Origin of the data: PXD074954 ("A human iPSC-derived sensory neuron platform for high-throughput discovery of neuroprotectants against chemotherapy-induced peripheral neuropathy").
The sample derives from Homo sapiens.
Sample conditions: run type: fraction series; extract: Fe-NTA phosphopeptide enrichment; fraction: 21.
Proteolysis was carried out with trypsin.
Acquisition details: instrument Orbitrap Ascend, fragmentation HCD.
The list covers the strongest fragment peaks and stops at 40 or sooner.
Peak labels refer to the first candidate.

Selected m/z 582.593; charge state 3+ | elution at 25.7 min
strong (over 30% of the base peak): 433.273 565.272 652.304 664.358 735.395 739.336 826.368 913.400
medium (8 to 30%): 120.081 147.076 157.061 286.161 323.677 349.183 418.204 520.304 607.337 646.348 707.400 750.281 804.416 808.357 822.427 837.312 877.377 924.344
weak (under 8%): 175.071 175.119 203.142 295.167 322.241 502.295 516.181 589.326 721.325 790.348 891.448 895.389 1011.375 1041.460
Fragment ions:
imm(F): 120.081
int. SS-CO: 147.076
int. SS-H2O: 157.061
int. SS: 175.071
y1: 175.119
y3: 349.183
y4-H3PO4: 418.204
b1: 433.273
b2-H2O: 502.295
y4: 516.181
b2: 520.304
y5-H3PO4: 565.272
b3-H2O: 589.326
b3: 607.337
b4-H2O: 646.348
y6-H3PO4: 652.304
b4: 664.358
a5: 707.400
b5: 735.395
y7-H3PO4: 739.336
y6: 750.281
b6-H2O: 804.416
b6: 822.427
y8-H3PO4: 826.368
y7: 837.312
b7-H2O: 891.448
y9-H3PO4: 913.400
y8: 924.344
y9: 1011.375
y11-H3PO4: 1041.460
Ranking:
1. [+304.2071]-QSSGASSSSFS[+79.9663]SSR 80%
2. [+304.2071]-QSSGASSSSFSSS[+79.9663]R 15%
3. [+304.2071]-QSSGASSSSFSS[+79.9663]SR 5%
The site of the modification is ambiguous.
Protein: ATP-dependent RNA helicase DDX3X (DDX3X, O00571) | Location: 604-617 | Measured neutral mass: 1744.757 Da